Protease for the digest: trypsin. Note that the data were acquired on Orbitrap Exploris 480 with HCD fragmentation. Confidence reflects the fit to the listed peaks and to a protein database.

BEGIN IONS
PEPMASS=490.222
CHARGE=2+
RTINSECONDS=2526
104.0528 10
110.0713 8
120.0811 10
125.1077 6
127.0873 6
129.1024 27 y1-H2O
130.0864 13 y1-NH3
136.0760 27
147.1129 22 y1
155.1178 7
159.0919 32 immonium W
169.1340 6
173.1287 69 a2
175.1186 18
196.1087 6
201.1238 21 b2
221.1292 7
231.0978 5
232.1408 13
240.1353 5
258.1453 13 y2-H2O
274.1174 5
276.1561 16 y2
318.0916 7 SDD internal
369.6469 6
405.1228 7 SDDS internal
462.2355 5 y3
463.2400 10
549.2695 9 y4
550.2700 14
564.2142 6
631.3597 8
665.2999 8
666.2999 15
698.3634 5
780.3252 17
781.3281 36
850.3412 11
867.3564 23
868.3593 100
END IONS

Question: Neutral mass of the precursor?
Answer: Neutral mass: 978.429 Da; formula: (m/z − 1.00728) × 2.

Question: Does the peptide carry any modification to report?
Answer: No reportable modification.

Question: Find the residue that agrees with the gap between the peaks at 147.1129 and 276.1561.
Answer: The gap amounts to 129.0432; the matching residue is glutamate (E) at residue mass 129.0426.

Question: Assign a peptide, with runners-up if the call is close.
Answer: LSDDSWEK
Estimated confidence: 99%

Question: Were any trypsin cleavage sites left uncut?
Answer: No missed sites.

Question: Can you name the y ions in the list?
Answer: y1, y2, y3 and y4.

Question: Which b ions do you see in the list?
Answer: b2.